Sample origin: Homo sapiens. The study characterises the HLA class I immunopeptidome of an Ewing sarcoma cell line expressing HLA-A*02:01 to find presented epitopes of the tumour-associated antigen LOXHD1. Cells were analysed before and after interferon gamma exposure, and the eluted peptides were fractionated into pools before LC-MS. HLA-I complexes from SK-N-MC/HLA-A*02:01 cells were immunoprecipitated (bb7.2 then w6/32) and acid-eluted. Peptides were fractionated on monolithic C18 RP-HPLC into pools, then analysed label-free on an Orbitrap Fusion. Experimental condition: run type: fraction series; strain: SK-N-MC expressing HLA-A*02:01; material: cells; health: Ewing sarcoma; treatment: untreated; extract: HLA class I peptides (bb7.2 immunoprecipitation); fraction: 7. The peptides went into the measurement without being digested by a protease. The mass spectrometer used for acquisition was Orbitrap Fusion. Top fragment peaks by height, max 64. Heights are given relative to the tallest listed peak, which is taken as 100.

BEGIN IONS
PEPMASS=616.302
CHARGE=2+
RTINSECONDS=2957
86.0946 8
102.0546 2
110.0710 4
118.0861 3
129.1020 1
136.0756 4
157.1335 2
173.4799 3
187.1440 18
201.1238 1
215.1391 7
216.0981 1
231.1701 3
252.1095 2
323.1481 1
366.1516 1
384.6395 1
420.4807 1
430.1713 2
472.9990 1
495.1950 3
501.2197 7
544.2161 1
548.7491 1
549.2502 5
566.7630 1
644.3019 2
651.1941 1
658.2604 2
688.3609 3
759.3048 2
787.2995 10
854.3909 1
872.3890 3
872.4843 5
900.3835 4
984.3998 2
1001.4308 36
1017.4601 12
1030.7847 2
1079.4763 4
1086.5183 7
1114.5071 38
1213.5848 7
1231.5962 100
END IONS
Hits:
  TLYEHNNELV 0.99
Modifications: none
Matched intensity: 83%
Cleavages seen: 6 of 9
Protein: Aladin (AAAS, Q9NRG9)
Taxon: Homo sapiens
Measured neutral mass: 1230.589 Da
Order not shown by the fragments: T1-L2, E4-H5
Identified fragments: 118.09 is y1 | 231.17 is y2 | 854.39 is y7 | 1017.46 is y8 | 215.14 is b2 | 644.30 is b5 | 872.39 is b7 | 1001.43 is b8 | 501.22 is b8++ | 1114.51 is b9 | 984.40 is b8-NH3 | 549.25 is b9-NH3++ | 187.14 is a2 | 1086.52 is a9 | 1231.60 is precursor | 252.11 is internal-HN | 366.15 is internal-HNN | 430.17 is internal-YEH | 495.20 is internal-EHNN | 544.22 is internal-YEHN | 86.09 is immonium L/I | 102.05 is immonium E | 110.07 is immonium H | 136.08 is immonium Y